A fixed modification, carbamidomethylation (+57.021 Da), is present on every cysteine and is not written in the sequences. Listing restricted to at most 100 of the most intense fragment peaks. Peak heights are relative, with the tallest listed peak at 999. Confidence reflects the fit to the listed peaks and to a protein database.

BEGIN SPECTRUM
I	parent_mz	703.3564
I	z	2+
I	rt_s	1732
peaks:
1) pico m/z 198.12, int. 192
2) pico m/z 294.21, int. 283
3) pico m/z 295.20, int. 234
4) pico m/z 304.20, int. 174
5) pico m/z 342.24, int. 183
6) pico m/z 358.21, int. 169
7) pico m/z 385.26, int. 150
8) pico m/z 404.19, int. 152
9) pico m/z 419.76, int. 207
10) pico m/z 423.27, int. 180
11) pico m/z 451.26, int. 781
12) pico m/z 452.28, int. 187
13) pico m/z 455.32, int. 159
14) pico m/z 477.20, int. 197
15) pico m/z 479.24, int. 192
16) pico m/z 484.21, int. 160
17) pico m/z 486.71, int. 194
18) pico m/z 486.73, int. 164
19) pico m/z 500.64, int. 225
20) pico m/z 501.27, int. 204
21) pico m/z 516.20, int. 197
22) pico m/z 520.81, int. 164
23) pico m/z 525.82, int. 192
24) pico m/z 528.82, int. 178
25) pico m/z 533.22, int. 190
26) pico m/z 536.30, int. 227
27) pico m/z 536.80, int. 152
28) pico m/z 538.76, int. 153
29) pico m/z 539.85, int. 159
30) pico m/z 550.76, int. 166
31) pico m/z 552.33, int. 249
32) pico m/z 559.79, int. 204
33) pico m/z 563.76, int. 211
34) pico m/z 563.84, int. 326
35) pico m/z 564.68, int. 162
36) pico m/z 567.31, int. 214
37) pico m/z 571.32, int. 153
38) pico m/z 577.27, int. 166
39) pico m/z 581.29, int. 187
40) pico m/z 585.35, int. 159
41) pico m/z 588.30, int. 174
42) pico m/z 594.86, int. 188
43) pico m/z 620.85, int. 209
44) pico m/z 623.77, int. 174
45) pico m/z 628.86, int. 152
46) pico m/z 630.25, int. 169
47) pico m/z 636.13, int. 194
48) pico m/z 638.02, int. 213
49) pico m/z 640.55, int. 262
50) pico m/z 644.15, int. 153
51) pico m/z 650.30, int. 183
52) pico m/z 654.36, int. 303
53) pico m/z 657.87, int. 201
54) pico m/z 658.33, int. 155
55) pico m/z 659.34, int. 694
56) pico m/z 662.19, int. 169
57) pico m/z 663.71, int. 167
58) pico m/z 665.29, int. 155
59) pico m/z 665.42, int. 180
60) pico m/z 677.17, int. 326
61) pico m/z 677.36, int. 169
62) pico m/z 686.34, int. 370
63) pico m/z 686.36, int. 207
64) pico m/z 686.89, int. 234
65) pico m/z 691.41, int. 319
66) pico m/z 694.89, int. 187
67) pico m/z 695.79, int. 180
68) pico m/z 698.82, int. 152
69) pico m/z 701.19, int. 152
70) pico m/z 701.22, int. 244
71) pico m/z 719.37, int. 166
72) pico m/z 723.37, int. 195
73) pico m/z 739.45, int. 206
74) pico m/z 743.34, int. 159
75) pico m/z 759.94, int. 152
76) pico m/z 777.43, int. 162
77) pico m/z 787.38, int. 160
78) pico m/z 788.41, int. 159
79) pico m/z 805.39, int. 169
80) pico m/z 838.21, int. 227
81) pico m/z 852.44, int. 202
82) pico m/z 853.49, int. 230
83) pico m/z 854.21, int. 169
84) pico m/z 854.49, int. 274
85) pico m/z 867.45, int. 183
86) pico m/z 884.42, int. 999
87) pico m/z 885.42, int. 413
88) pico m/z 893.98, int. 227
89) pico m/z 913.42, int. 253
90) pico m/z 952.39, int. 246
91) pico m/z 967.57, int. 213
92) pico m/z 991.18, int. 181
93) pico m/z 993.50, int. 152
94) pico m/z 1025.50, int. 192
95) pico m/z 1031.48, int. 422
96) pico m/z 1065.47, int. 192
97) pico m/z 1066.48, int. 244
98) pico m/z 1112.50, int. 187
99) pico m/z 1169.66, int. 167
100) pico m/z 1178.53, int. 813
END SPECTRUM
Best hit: VKFFPYGDASKF
Est. probability: 99%
Could also be: -
Elemental formula: C70H96N14O17
Calculated mass: 1404.7078 Da
Mass error: -6.8 ppm
Intensity explained: 17%
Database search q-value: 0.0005
Protein: Visinin-like protein 1 (VSNL1, P62760)
Residues: 53-64
Species: Homo sapiens
Neutral mass: 1404.698 Da
What each peak is: y2 294.21 | b3-NH3 358.21 | y5 567.31 | y7 787.38 | y8 884.42 | y8 isotope 885.42 | b9 1025.50 | y9 1031.48 | b10 1112.50 | y10 1178.53

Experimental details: Species: Homo sapiens. Sample details: material: neural retina; clinical group: healthy (no visual impairment). Cleavage enzyme: chymotrypsin. The peptides were measured on timsTOF Pro 2. Expect fragment mass errors of up to 0.5 m/z.